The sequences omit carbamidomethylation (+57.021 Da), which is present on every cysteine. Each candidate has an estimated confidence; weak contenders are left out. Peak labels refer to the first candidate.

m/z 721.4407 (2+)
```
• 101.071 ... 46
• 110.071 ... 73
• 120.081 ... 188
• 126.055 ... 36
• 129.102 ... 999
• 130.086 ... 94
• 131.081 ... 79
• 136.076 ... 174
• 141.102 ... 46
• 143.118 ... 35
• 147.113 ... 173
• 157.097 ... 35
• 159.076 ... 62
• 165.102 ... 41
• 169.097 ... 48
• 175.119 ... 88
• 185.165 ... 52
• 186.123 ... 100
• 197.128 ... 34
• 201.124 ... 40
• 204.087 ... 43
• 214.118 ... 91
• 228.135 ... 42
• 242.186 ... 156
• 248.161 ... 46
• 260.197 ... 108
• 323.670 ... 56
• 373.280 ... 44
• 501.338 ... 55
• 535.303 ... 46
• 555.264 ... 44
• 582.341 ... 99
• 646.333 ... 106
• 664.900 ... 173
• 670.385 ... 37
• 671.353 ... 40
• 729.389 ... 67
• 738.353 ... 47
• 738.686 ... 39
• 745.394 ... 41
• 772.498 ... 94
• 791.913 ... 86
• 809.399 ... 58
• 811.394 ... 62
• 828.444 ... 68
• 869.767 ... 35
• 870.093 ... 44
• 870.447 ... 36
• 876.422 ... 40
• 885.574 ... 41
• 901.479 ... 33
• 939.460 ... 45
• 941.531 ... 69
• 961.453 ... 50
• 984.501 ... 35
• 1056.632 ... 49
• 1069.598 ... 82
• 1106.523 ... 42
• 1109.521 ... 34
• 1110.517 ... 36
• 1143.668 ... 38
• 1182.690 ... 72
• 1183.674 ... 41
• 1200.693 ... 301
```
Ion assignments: 147.113 y1 +K, 260.197 y2 +I, 373.280 y3 +I, 501.338 y4 +Q, 772.498 y7 +SAI, 885.574 y8 +L, 1056.632 y10 +GN, 1143.668 y11 +S, 1200.693 y12 +G, 664.900 y13++ +K, 242.186 b2 +LK, 670.385 b7, 941.531 b10 +SAI, 1069.598 b11 +Q, 535.303 b11++, 1182.690 b12 +I, 129.102 y1-H2O, 130.086 y1-NH3, 1183.674 y12-NH3, 101.071 Imm-Q
Proposed sequence: LKGSGNLSAIQIIK (prob. 99%)
Modifications: none
Intensity explained: 51%
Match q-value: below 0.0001
Source protein: T-complex protein 1 subunit beta (A0A7M7LNN9)
Position in protein: 189-202
Protein's organism: Nasonia vitripennis
Measured neutral mass: 1440.867 Da

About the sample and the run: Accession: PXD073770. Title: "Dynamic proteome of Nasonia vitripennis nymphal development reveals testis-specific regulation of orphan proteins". Biological source: Nasonia vitripennis. Digestion enzyme: trypsin. Instrument for these spectra: Q Exactive HF.